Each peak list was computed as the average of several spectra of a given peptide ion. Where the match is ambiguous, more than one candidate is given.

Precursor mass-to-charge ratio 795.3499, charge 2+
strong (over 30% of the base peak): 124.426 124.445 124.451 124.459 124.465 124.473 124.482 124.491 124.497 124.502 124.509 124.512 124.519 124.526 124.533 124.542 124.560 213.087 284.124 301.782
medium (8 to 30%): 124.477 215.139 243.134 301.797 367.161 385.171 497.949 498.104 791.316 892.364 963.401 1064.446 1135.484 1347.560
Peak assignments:
- 791.32: y7
- 892.36: y8
- 963.40: y9
- 1064.45: y10
- 1135.48: y11
- 1347.56: y13
- 243.13: b2
- 215.14: a2
Shortlist:
1) LEPDATATGDNDNEK, 0.90
Modifications: none | Formula: C63H100N18O30 | Intensity explained: 11% | Bond coverage: 6 of 14 | Order not shown by the fragments: L1-E2, P3-D4, G9-K15

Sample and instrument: Organism of origin: Escherichia coli. The data were collected using HCD fragmentation.